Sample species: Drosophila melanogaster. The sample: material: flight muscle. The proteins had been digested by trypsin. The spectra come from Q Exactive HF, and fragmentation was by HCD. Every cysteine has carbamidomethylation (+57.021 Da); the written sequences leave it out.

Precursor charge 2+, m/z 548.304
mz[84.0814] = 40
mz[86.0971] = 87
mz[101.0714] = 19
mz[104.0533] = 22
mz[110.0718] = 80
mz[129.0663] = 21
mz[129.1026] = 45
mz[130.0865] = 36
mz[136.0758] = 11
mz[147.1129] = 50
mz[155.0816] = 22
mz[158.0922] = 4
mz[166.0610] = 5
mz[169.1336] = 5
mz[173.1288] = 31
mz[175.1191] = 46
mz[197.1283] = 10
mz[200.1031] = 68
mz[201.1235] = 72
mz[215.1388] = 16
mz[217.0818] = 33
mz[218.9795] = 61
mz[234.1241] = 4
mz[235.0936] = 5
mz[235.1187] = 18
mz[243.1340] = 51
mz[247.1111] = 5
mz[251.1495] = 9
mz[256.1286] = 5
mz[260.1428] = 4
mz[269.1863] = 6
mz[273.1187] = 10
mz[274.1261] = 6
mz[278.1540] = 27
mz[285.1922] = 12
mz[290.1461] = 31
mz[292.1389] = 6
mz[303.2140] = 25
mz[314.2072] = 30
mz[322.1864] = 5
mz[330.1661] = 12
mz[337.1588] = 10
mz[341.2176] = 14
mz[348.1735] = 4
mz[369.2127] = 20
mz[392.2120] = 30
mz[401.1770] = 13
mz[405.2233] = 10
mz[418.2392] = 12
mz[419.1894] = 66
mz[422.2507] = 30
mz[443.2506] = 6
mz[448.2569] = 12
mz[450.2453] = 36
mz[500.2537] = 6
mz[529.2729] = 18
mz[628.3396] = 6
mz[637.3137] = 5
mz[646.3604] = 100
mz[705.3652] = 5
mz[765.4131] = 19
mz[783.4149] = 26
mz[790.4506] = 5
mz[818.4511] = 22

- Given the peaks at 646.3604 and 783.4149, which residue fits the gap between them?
  Delta = 137.0545; match: histidine (H) (residue mass 137.0589).

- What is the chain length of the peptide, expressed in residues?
  It has 11 residues.

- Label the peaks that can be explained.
  84.0814 K-NH3 immonium | 86.0971 L/I immonium | 101.0714 a2 | 104.0533 M immonium | 110.0718 H immonium | 129.0663 b2 | 129.1026 y1-H2O | 130.0865 y1-NH3 | 147.1129 y1 | 200.1031 b3 | 235.1187 int. HP | 251.1495 int. IH | 256.1286 int. PTG | 260.1428 y2-H2O | 278.1540 y2 | 322.1864 int. AIH | 369.2127 int. PTGL | 392.2120 y7++ | 422.2507 a5 | 448.2569 y4 | 450.2453 b5 | 500.2537 int. PTGLM | 628.3396 y6-H2O | 646.3604 y6 | 705.3652 b8 | 765.4131 y7-H2O | 783.4149 y7 | 790.4506 a9 | 818.4511 b9

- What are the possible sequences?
  GAAIHPTGLMK
Match probability: 99%

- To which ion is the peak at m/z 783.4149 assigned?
  The annotation at m/z 783.4149 is y7, which stands for the last 7 residues (HPTGLMK), charge 1+.

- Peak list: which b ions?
  b2, b3, b5, b8 and b9.